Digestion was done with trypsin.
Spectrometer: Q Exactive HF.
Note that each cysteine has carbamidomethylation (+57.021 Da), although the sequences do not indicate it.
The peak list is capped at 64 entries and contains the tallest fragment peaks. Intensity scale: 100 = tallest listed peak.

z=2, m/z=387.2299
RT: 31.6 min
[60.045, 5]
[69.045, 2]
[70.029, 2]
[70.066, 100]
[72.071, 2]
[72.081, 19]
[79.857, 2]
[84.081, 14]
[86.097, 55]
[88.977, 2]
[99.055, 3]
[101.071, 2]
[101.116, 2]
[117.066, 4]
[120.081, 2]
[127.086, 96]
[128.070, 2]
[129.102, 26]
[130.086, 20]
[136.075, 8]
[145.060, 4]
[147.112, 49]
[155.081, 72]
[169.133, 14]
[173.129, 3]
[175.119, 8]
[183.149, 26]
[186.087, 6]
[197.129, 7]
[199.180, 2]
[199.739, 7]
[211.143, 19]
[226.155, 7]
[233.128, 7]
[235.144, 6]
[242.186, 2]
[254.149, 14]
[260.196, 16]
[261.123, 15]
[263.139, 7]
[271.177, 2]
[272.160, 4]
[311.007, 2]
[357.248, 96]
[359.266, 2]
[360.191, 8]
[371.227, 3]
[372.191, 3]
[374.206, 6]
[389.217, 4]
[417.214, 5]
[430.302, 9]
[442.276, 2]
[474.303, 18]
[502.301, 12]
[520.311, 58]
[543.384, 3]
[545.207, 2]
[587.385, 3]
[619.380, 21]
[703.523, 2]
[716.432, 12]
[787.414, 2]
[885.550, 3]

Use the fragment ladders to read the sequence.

Precursor neutral mass is 772.445 Da (m/z 387.2299, charge state 2+).

The y ions, taken from the C-terminus, build up from water plus a proton (19.018):
y1 147.112: +128.094 = K
y2 260.196: +113.084 = L/I
y3 357.248: +97.052 = P
y4 520.311: +163.063 = Y
y5 619.380: +99.069 = V
y6 716.432: +97.052 = P
From the final y ion to the whole peptide (MH+): 57.02 = G

Beginning at a proton (1.007), read the b ions from the N-terminus:
b2 155.081: +154.074 = a gap that fits G + P (order open)
b3 254.149: +99.068 = V
b4 417.214: +163.065 = Y
From the last b ion to the whole peptide (MH+ - H2O): 338.23 = a stretch of undetermined residues

The matched peptide reads GPVYPIK and has a calculated mass of 772.448 Da. These steps cannot tell L from I.

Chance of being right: 99%
Labelled peaks: 70.07: P immonium, 72.08: V immonium, 84.08: K-NH3 immonium, 86.10: L/I immonium, 127.09: a2, 129.10: y1-H2O, 130.09: y1-NH3, 136.08: Y immonium, 147.11: y1, 155.08: b2, 169.13: int(PV-CO), 183.15: int(PI-CO), 197.13: int(PV), 211.14: int(PI), 226.16: a3, 233.13: int(YP-CO), 235.14: int(VY-CO), 242.19: y2-H2O, 254.15: b3, 260.20: y2, 261.12: int(YP), 263.14: int(VY), 357.25: y3, 360.19: int(PVY), 374.21: int(YPI), 389.22: a4, 417.21: b4, 502.30: y4-H2O, 520.31: y4, 619.38: y5, 716.43: y6